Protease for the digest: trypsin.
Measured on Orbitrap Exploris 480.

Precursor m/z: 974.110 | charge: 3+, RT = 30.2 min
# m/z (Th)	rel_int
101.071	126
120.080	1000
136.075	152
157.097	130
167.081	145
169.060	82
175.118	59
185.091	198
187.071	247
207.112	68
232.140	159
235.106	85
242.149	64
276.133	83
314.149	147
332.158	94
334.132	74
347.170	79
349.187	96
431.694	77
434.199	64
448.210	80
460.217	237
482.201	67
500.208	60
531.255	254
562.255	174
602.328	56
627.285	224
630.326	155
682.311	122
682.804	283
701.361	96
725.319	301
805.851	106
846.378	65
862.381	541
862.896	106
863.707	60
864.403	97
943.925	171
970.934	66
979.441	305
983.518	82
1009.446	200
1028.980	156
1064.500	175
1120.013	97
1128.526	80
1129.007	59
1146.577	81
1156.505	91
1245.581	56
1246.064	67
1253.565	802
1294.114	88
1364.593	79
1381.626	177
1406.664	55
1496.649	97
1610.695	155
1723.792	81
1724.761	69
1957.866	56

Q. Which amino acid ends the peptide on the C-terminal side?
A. Arginine [R].

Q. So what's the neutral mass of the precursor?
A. 2919.308 Da [(m/z − 1.00728) × 3].

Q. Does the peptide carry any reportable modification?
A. Nope.

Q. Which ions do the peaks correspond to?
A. y(1) +R = 175.12 | y(2) +G = 232.14 | y(4) +SE = 448.21 | y(5) +N = 562.26 | y(6) +Y = 725.32 | y(7) +H = 862.38 | y(7) 2+ = 431.69 | y(8) +F = 1009.45 | y(9) +F = 1156.51 | y(10) +P = 1253.57 | y(10) 2+ = 627.29 | y(11) +Q = 1381.63 | y(12) +D = 1496.65 | y(13) +N = 1610.70 | y(13) 2+ = 805.85 | y(14) +L = 1723.79 | y(15) 2+ +Y = 943.93 | y(16) +A = 1957.87 | y(16) 2+ = 979.44 | y(17) 2+ +V = 1028.98 | y(18) 2+ +A = 1064.50 | y(19) 2+ +Q = 1128.53 | y(21) 2+ +SF = 1245.58 | y(22) 2+ +P = 1294.11 | b(2) +EG = 187.07 | y(11)-NH3 = 1364.59 | y(11)-H2O 2+ = 682.31 | y(11)-NH3 2+ = 682.80 | y(16)-NH3 2+ = 970.93 | y(19)-NH3 2+ = 1120.01 | b(2)-H2O = 169.06 | b(5)-H2O = 500.21 | b(8)-H2O = 846.38 | b(13)-H2O = 1406.66 | int. PS-CO = 157.10 | int. PS-H2O = 167.08 | int. PS = 185.09 | int. SF-CO = 207.11 | int. SF = 235.11 | int. AVA = 242.15 | int. FQ = 276.13 | int. FPS-H2O = 314.15 | int. FPS = 332.16 | int. FQA = 347.17 | int. SFQA = 434.20 | int. PSFQ = 460.22 | int. PSFQA = 531.26 | int. PSFQAV = 630.33 | Q immonium = 101.07 | F immonium = 120.08 | Y immonium = 136.08

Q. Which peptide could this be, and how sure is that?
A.
* EGFPSFQAVAYLNDQPFFHYNSEGR: 0.90